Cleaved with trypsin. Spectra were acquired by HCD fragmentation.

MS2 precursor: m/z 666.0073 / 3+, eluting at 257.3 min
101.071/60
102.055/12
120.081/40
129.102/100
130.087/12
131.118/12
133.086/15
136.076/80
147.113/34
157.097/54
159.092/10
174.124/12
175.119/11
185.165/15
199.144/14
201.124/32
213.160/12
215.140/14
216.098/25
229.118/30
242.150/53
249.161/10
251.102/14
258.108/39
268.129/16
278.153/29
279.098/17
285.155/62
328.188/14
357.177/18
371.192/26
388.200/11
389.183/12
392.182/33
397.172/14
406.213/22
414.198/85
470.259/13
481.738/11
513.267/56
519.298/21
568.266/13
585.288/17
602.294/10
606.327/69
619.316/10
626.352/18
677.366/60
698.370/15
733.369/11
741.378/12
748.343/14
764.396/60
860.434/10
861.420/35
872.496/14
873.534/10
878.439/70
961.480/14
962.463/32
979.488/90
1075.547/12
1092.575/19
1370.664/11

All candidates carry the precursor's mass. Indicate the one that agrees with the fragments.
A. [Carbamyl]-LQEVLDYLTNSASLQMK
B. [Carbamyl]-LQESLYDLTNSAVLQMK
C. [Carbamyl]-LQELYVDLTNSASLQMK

A
Count of matched b and y ions: 17 for A, 7 for B and 13 for C.

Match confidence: very high, 99%
Peak labels: 147.113 y1, 278.153 y2, 406.213 y3, 519.298 y4, 606.327 y5, 677.366 y6, 764.396 y7, 878.439 y8, 979.488 y9, 1092.575 y10, 1370.664 y12, 157.097 b1, 285.155 b2, 414.198 b3, 513.267 b4, 626.352 b5, 741.378 b6, 130.087 y1-17, 388.200 y3-18, 389.183 y3-17, 860.434 y8-18, 861.420 y8-17, 961.480 y9-18, 962.463 y9-17, 481.738 y9-17^2, 1075.547 y10-17, 619.316 y11-18^2, 733.369 y13-18^2, 268.129 b2-17, 397.172 b3-17, 129.102 a1, 185.165 int(VL-28), 201.124 int(SL), 213.160 int(VL), 215.140 int(LT), 216.098 int(TN), 229.118 int(EV), 242.150 int(LQ), 251.102 int(DY-28), 258.108 int(QE), 279.098 int(DY), 328.188 int(VLD), 357.177 int(QEV), 392.182 int(LDY), 470.259 int(QEVL), 101.071 imm Q, 102.055 imm E, 136.076 imm Y